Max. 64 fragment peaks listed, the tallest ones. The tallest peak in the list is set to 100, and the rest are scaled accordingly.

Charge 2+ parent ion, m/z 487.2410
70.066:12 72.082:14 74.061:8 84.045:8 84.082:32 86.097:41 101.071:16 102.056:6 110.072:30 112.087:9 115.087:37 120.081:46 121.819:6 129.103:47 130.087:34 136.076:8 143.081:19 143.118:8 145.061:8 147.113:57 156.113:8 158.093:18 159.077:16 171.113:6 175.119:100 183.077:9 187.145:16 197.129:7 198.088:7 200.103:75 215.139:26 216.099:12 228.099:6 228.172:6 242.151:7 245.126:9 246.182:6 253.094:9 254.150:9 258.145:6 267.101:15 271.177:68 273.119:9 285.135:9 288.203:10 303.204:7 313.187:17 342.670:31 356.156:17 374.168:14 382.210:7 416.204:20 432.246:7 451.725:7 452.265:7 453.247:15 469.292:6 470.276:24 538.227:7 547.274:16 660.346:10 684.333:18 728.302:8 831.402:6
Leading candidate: AAFHDEGVK
Estimated confidence: firm
PTMs: none
Formula: C43H64N12O14
Calculated monoisotopic mass: 972.4665 Da
Precursor mass error: +1.0 ppm
Cleavages seen: 8 of 8
Protein match: Threonylcarbamoyladenosine tRNA methylthiotransferase (Y92H12BL.1, Q8MXQ7)
Order not fixed by the main ion series: none
Fragment ions: imm. V = 72.082; imm. E-H2O = 84.045; imm. K-NH3 = 84.082; imm. E = 102.056; imm. H = 110.072; a2 = 115.087; imm. F = 120.081; y1-H2O = 129.103; y1-NH3 = 130.087; b2 = 143.081; y1 = 147.113; y2-H2O = 228.172; y2 = 246.182; y3 = 303.204; y6++ = 342.670; y7++ = 416.204; y4 = 432.246; y8++ = 451.725; y5 = 547.274; y6 = 684.333; b7 = 728.302; y7 = 831.402

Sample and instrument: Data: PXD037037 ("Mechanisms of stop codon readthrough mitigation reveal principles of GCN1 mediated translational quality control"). Species listed for the study: Caenorhabditis elegans and Homo sapiens. Worm lysates were used for GFP-Trap or UV-crosslinked biotinylated-probe mRNA pull-down. Bound proteins were digested on-bead with the iST kit (trypsin) and measured label-free on a Q Exactive HF. Cleavage enzyme: trypsin. Which instrument and fragmentation? Q Exactive HF and HCD.